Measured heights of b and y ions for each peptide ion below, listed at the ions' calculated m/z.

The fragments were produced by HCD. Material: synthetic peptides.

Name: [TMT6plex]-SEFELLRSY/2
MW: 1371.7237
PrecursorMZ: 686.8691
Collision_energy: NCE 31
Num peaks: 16
182.081 130 y1
269.113 270 y2
317.202 190 b1
425.214 90 y3
446.245 390 b2
538.298 80 y4
552.816 989 b7++
593.313 220 b3
596.332 300 b8++
651.382 420 y5
722.356 999 b4
780.425 80 y6
835.440 759 b5
927.493 260 y7
948.524 270 b6
1056.536 140 y8

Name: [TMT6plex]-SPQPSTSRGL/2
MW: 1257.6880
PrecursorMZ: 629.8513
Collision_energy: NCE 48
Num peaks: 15
132.102 90 y1
189.123 70 y2
317.202 999 b1
345.224 100 y3
414.255 80 b2
432.257 100 y4
533.304 50 y5
542.314 919 b3
620.336 90 y6
717.389 430 y7
726.398 80 b5
827.446 60 b6
845.448 50 y8
914.478 40 b7
942.500 290 y9

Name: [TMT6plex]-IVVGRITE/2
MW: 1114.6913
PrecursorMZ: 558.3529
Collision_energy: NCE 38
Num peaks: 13
148.060 110 y1
249.108 380 y2
343.254 999 b1
362.192 20 y3
377.760 619 b5++
434.303 70 b6++
442.323 410 b2
484.826 190 b7++
541.391 310 b3
575.315 120 y5
598.413 130 b4
674.383 180 y6
773.452 719 y7

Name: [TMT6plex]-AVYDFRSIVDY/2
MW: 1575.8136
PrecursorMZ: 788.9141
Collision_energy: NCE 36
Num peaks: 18
182.081 20 y1
297.108 60 y2
301.207 310 b1
400.276 220 b2
491.271 150 b6++
534.787 70 b7++
563.339 100 b3
591.329 80 b8++
640.864 140 b9++
678.366 999 b4
698.377 799 b10++
752.394 50 y6
825.434 60 b5
899.462 639 y7
1014.489 40 y8
1068.568 40 b7
1177.552 50 y9
1276.621 40 y10

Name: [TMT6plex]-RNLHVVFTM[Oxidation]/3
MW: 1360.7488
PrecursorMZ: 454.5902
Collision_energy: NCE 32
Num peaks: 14
166.053 330 y1
250.661 10 b2++
267.101 120 y2
307.203 10 b3++
375.732 659 b4++
414.169 20 y3
425.266 999 b5++
474.801 959 b6++
548.335 380 b7++
598.859 50 b8++
613.398 20 b3
750.457 110 b4
849.526 40 b5
948.594 20 b6

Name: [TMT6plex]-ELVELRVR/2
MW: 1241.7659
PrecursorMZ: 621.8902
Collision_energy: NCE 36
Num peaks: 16
175.119 999 y1
274.187 207 y2
359.213 620 b1
430.288 69 y3
442.787 103 y7++
472.297 413 b2
485.300 344 b6++
534.834 172 b7++
543.373 620 y4
571.365 482 b3
672.415 276 y5
700.408 930 b4
771.484 172 y6
813.492 276 b5
884.568 448 y7
969.593 207 b6

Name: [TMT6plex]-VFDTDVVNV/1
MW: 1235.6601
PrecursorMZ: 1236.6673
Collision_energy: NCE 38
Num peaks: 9
232.129 10 y2
329.239 400 b1
476.307 120 b2
591.334 470 b3
692.382 70 b4
807.409 999 b5
906.477 150 b6
1005.545 50 b7
1119.588 20 b8

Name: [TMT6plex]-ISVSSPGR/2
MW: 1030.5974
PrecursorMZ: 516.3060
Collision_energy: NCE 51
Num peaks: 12
175.119 956 y1
232.140 72 y2
329.193 420 y3
343.254 521 b1
416.225 116 y4
430.286 999 b2
503.257 130 y5
529.355 376 b3
602.326 43 y6
616.387 376 b4
689.358 188 y7
703.419 72 b5

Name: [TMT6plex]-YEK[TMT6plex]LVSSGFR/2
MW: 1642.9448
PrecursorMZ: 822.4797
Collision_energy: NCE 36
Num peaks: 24
175.119 999 y1
322.187 77 y2
379.209 179 y3
393.234 461 b1
466.241 256 y4
522.276 487 b2
546.347 461 b5++
553.273 384 y5
561.845 666 y8++
589.863 256 b6++
626.367 128 y9++
633.379 205 b7++
652.341 307 y6
661.890 384 b8++
735.424 589 b9++
765.425 282 y7
879.534 384 b3
992.618 333 b4
1091.687 359 b5
1122.683 512 y8
1178.719 154 b6
1251.726 512 y9
1265.751 102 b7
1322.772 154 b8

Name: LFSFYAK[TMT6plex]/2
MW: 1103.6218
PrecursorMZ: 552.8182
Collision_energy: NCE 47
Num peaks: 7
261.160 320 b2
348.192 60 b3
376.276 679 y1
447.313 999 y2
610.376 529 y3
757.445 90 y4
844.477 90 y5

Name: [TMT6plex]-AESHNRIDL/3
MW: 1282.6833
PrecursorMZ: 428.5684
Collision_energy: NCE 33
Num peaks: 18
132.102 143 y1
247.129 95 y2
301.207 262 b1
327.674 285 b4++
384.212 250 y6++
384.696 155 b5++
427.728 190 y7++
430.250 916 b2
462.746 357 b6++
492.249 24 y8++
516.314 178 y4
517.282 999 b3
519.288 59 b7++
576.802 381 b8++
630.357 868 y5
654.341 59 b4
767.416 95 y6
854.448 36 y7